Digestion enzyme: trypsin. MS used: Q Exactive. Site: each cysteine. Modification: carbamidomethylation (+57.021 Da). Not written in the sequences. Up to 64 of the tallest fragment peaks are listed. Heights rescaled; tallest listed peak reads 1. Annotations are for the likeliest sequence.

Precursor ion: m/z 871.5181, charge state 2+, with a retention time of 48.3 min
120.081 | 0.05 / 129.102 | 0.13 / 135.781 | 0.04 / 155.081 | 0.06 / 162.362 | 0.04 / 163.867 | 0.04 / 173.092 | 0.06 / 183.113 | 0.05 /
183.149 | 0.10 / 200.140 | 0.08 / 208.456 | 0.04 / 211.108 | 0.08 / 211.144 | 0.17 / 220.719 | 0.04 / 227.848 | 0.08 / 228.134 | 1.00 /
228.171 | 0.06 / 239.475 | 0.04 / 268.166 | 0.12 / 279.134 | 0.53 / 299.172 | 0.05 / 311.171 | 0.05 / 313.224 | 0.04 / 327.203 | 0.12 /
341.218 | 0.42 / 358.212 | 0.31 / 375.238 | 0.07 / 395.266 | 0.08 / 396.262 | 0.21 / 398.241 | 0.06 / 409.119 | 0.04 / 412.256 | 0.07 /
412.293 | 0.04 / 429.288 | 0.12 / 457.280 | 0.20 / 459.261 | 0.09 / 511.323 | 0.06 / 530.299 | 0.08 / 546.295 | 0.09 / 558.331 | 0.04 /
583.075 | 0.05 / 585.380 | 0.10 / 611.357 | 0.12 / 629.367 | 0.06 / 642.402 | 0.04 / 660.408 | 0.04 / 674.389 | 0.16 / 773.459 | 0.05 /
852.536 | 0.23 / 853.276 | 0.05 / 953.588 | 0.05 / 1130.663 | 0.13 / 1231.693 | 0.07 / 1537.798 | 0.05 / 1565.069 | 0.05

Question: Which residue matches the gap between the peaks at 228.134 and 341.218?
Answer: Gap: 113.084 | Match: leucine or isoleucine (L/I) | Residue mass: 113.084

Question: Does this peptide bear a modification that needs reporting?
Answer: Negative.

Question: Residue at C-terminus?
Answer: Tyrosine, symbol Y.

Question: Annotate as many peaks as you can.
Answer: imm. F (120.081), internal PG (155.081), internal AT (173.092), internal PL-CO (183.149), a2 (200.140), b2-NH3 (211.108), internal PL (211.144), b2 (228.134), internal VK (228.171), internal PGI (268.166), y2 (279.134), a3 (313.224), internal NLV (327.203), b3 (341.218), internal PLF (358.212), internal FVK (375.238), internal KPGI (396.262), internal NLVA (398.241), internal PLFV (457.280), internal TPLF (459.261), b5 (511.323), y5 (546.295), internal PLFVK (585.380), y6 (674.389), y7 (773.459), y10 (1130.663)

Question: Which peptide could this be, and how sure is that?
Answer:
  LNLVATPLFVKPGIPY (98%)

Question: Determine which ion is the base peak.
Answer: Assignment for m/z 228.134: b2, i.e. the first 2 residues (LN), charge 1+.

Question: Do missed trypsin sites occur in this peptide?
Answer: None.